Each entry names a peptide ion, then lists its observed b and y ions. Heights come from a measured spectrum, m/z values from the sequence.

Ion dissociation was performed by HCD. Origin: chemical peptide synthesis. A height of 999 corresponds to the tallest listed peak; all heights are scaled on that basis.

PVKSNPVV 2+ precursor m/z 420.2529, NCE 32
118.086; 243 = y(1) / 197.128; 257 = b(2) / 217.155; 43 = y(2) / 263.653; 29 = b(5)^2+ / 312.179; 999 = b(6)^2+ /
314.207; 86 = y(3) / 325.223; 71 = b(3) / 361.713; 114 = b(7)^2+ / 412.255; 71 = b(4) / 526.298; 557 = b(5) /
623.351; 57 = b(6) / 643.377; 157 = y(6) / 722.420; 43 = b(7) / 742.446; 86 = y(7)

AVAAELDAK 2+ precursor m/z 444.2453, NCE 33
147.113; 290 = y(1) / 171.113; 619 = b(2) / 218.150; 260 = y(2) / 242.150; 130 = b(3) / 313.187; 30 = b(4) /
333.177; 160 = y(3) / 442.230; 10 = b(5) / 446.261; 170 = y(4) / 575.304; 180 = y(5) / 646.341; 270 = y(6) /
717.378; 999 = y(7) / 816.446; 30 = y(8)

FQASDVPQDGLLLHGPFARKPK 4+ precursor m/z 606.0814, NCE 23
276.134; 441 = b(2) / 347.171; 118 = b(3) / 478.630; 29 = y(13)^3+ / 519.304; 59 = y(9)^2+ / 549.230; 59 = b(5) /
575.846; 59 = y(10)^2+ / 592.009; 999 = y(16)^3+ / 625.032; 88 = y(17)^3+ / 632.388; 118 = y(11)^2+ / 648.299; 176 = b(6) /
663.374; 59 = y(18)^3+ / 688.930; 29 = y(12)^2+ / 692.385; 235 = y(19)^3+ / 716.064; 735 = y(20)^3+ / 717.441; 147 = y(13)^2+ /
774.954; 264 = y(14)^2+ / 838.983; 147 = y(15)^2+ / 887.510; 705 = y(16)^2+

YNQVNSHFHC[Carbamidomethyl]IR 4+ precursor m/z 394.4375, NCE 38
175.119; 447 = y(1) / 278.114; 105 = b(2) / 288.203; 184 = y(2) / 293.150; 210 = y(4)^2+ / 366.684; 105 = y(5)^2+ /
435.214; 263 = y(6)^2+ / 448.234; 710 = y(3) / 478.730; 131 = y(7)^2+ / 535.751; 131 = y(8)^2+ / 585.293; 999 = y(4) /
732.361; 815 = y(5) / 869.420; 79 = y(6) / 956.452; 53 = y(7)

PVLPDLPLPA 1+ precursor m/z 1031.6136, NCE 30
187.108; 999 = y(2) / 197.128; 519 = b(2) / 300.192; 80 = y(3) / 310.213; 659 = b(3) / 397.245; 340 = y(4) /
407.265; 200 = b(4) / 510.329; 150 = y(5) / 522.292; 879 = b(5) / 635.376; 639 = b(6) / 722.408; 410 = y(7) /
732.429; 240 = b(7) / 835.492; 230 = y(8) / 845.513; 350 = b(8)

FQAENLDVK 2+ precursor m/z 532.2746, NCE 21
147.113; 46 = y(1) / 246.181; 139 = y(2) / 276.134; 674 = b(2) / 347.171; 93 = b(3) / 361.208; 23 = y(3) /
458.740; 93 = y(8)^2+ / 588.335; 46 = y(5) / 717.378; 116 = y(6) / 788.415; 999 = y(7) / 818.368; 70 = b(7) /
916.473; 23 = y(8)

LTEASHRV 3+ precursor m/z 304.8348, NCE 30
206.127; 130 = y(3)^2+ / 215.139; 20 = b(2) / 249.643; 170 = y(4)^2+ / 274.187; 140 = y(2) / 285.161; 110 = y(5)^2+ /
349.683; 30 = y(6)^2+ / 400.206; 50 = y(7)^2+ / 411.246; 240 = y(3) / 498.278; 519 = y(4) / 569.315; 999 = y(5) /
698.358; 170 = y(6)

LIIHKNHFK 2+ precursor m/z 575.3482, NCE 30
147.113; 410 = y(1) / 227.175; 470 = b(2) / 294.181; 220 = y(2) / 405.722; 400 = y(6)^2+ / 431.240; 150 = y(3) /
462.264; 999 = y(7)^2+ / 502.295; 90 = b(8)^2+ / 518.806; 240 = y(8)^2+ / 673.378; 360 = y(5) / 810.437; 539 = y(6) /
856.515; 180 = b(7) / 923.521; 669 = y(7) / 1003.584; 150 = b(8)

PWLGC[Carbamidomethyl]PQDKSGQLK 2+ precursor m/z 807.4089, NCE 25
147.113; 60 = y(1) / 260.197; 80 = y(2) / 284.139; 799 = b(2) / 397.223; 430 = b(3) / 445.277; 60 = y(4) /
454.245; 180 = b(4) / 532.309; 160 = y(5) / 614.276; 450 = b(5) / 660.404; 350 = y(6) / 665.843; 789 = y(12)^2+ /
677.814; 80 = b(12)^2+ / 734.356; 320 = b(13)^2+ / 758.882; 519 = y(13)^2+ / 954.414; 280 = b(8) / 1000.542; 999 = y(9) /
1160.573; 200 = y(10) / 1217.594; 839 = y(11) / 1330.678; 619 = y(12) / 1354.621; 100 = b(12)

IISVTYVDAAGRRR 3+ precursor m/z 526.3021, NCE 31
175.119; 80 = y(1) / 227.175; 90 = b(2) / 314.207; 20 = b(3) / 343.712; 90 = y(6)^2+ / 450.760; 20 = y(8)^2+ /
532.291; 50 = y(9)^2+ / 582.815; 170 = y(10)^2+ / 623.843; 20 = b(12)^2+ / 632.349; 90 = y(11)^2+ / 675.865; 999 = y(12)^2+ /
732.408; 110 = y(13)^2+

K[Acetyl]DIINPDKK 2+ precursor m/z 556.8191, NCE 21
147.113; 280 = y(1) / 275.208; 999 = y(2) / 286.140; 609 = b(2) / 399.224; 639 = b(3) / 414.253; 30 = y(7)^2+ /
487.287; 500 = y(4) / 512.308; 330 = b(4) / 601.330; 490 = y(5) / 626.351; 480 = b(5) / 714.414; 569 = y(6) /
827.499; 559 = y(7) / 838.430; 729 = b(7) / 942.525; 220 = y(8)

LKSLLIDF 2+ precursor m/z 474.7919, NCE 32
166.086; 999 = y(1) / 242.186; 110 = b(2) / 281.113; 629 = y(2) / 329.218; 100 = b(3) / 394.197; 30 = y(3) /
442.302; 170 = b(4) / 555.386; 360 = b(5) / 668.471; 90 = b(6) / 783.497; 120 = b(7) / 835.492; 60 = y(7)